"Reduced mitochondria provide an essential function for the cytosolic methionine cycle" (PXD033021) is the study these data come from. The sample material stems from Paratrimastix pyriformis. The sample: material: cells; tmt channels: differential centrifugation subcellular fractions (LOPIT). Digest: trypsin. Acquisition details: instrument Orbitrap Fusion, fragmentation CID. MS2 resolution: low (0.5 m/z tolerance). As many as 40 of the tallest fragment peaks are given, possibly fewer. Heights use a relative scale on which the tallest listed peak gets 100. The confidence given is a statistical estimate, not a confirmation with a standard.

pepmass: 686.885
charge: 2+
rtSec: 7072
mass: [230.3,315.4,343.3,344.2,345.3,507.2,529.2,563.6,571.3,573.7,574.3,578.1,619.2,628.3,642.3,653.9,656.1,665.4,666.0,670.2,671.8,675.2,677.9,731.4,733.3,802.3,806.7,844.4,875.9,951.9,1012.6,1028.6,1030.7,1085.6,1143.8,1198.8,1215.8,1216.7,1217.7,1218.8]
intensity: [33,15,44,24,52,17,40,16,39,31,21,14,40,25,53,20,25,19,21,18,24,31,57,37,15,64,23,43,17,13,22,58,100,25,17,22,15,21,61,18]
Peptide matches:
1) (tmt)-LWLC(cam)PEGLR, probability 0.99
Formula: C60[13C]4H102N15[15N]O15S; Calculated monoisotopic mass: 1371.7536 Da; Intensity explained: 54%; Bonds covered: 7 of 8; Protein: Linear gramicidin synthase subunit C (PAPYR_2616, A0ABQ8UQN4); Residues: 264-272
Peak assignments: 315.4 -> a1, 343.3 -> b1, 345.3 -> y3, 529.2 -> b2, 571.3 -> y5, 642.3 -> b3, 677.9 -> prec-H2O^2, 731.4 -> y6, 802.3 -> b4, 844.4 -> y7, 1012.6 -> y8-H2O, 1028.6 -> b6, 1030.7 -> y8, 1085.6 -> b7, 1198.8 -> b8